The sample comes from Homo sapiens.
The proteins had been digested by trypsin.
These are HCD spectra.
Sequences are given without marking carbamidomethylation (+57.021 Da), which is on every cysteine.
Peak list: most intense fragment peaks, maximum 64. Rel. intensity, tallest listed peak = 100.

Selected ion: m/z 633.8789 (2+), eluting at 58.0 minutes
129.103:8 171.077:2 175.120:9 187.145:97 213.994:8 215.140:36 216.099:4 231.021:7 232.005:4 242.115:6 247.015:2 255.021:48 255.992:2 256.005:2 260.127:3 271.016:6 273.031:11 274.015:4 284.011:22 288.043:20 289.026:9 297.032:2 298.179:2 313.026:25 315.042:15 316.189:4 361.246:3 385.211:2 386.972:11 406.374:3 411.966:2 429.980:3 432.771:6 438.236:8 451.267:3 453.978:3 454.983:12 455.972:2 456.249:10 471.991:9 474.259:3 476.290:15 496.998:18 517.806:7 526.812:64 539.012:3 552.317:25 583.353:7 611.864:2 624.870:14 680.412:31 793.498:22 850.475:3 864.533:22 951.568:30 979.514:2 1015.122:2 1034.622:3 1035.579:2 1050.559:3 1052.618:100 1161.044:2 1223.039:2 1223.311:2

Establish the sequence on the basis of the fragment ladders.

Precursor (2+) at m/z 633.8789: neutral mass 1265.743 Da.

Reading the y ions from the C-terminus, with water plus a proton (19.018) as the start:
y1 175.120: +156.102 = R
y3 451.267: +276.147 = tentatively L/I + Y, order unknown
y4 552.317: +101.050 = T
y5 680.412: +128.095 = K
y6 793.498: +113.086 = L/I
y7 864.533: +71.035 = A
y8 951.568: +87.035 = S
y9 1052.618: +101.050 = T
Step from the final y ion to the whole peptide (MH+): 214.13 = tentatively L/I + T, order unknown

For the b series, read from the N-terminus and start from a proton (1.007):
b2 215.140: +214.133 = tentatively L/I + T, order unknown
b3 316.189: +101.049 = T
b5 474.259: +158.070 = tentatively A + S, or G + T, order unknown

These steps get as far as {214.133}TSALKT{276.147}R, leaving the gaps open. Read L as L or I.

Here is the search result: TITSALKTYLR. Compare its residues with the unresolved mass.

TI accounts for the 214.133 gap (calc. 214.132).
YL accounts for the 276.147 gap (calc. 276.147).
Its calculated mass is 1265.734 Da, and the precursor gives 1265.743.

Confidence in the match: very strong, 99%
Fragment assignments: y1+ at 175.12; a2+ at 187.15; b2+ at 215.14; int TSA-H2O at 242.12; int TSA at 260.13; b3-H2O+ at 298.18; b3+ at 316.19; b4-H2O+ at 385.21; y7++ at 432.77; y3+ at 451.27; b5-H2O+ at 456.25; b5+ at 474.26; y8++ at 476.29; y9-H2O++ at 517.81; y9++ at 526.81; y4+ at 552.32; y10++ at 583.35; precursor-H2O++ at 624.87; y5+ at 680.41; y6+ at 793.50; y7+ at 864.53; y8+ at 951.57; y9+ at 1052.62